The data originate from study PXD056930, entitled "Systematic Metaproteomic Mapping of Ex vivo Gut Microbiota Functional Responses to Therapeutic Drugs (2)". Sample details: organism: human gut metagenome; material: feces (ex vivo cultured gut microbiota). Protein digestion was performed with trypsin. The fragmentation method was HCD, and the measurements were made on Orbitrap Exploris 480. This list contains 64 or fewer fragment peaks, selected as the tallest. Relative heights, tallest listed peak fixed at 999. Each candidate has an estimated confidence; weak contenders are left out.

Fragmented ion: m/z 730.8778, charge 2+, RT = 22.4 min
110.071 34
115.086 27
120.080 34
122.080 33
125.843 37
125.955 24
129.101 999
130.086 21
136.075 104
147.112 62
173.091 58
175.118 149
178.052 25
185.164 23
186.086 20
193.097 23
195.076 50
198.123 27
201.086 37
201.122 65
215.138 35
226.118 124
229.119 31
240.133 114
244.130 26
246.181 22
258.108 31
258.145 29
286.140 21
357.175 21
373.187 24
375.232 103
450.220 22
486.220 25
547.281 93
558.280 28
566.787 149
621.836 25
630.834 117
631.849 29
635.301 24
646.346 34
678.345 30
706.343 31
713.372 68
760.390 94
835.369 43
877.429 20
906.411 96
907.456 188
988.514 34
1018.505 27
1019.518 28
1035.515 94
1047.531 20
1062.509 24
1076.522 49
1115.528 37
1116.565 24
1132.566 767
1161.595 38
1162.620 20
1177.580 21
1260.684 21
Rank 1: AEKPQFNVGDTVR
Match probability: 99%
Modifications: none
Monoisotopic mass: 1459.7419 Da
Precursor error: -0.6 ppm
Matched intensity: 49%
Peak assignments: 1132.57 (y10), 907.46 (y8), 175.12 (y1), 566.79 (y10²⁺), 226.12 (internal-PQ), 630.83 (y11²⁺), 240.13 (internal-EK-H2O), 375.23 (y3), 1035.52 (y9), 760.39 (y7), 547.28 (y5), 201.12 (internal-TV), 173.09 (a2), 201.09 (b2), 646.35 (y6), 120.08 (F immonium), 258.15 (internal-EK), 198.12 (internal-PQ-CO), 635.30 (b12-NH3²⁺), 373.19 (internal-PQF)